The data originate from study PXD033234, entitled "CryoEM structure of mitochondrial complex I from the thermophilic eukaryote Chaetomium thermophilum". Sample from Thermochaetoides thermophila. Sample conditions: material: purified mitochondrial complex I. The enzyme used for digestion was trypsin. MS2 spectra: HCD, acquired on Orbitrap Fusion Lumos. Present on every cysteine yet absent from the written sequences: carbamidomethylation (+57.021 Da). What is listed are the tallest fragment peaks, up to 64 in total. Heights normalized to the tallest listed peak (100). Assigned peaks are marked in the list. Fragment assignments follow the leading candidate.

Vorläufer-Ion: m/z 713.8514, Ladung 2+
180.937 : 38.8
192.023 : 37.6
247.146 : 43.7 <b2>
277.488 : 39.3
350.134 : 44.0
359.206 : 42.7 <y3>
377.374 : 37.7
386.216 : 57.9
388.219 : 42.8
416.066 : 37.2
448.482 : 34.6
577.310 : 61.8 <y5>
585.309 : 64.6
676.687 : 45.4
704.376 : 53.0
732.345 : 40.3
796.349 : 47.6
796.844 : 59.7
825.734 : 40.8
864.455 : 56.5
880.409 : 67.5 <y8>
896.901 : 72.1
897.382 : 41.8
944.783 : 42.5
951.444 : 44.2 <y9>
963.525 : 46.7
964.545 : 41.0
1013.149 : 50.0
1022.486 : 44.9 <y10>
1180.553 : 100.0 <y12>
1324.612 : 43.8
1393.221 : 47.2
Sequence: VFSAAASSEAFPSR (prob. 0.90)
Error: -0.4 ppm
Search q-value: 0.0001
Protein's organism: Chaetomium thermophilum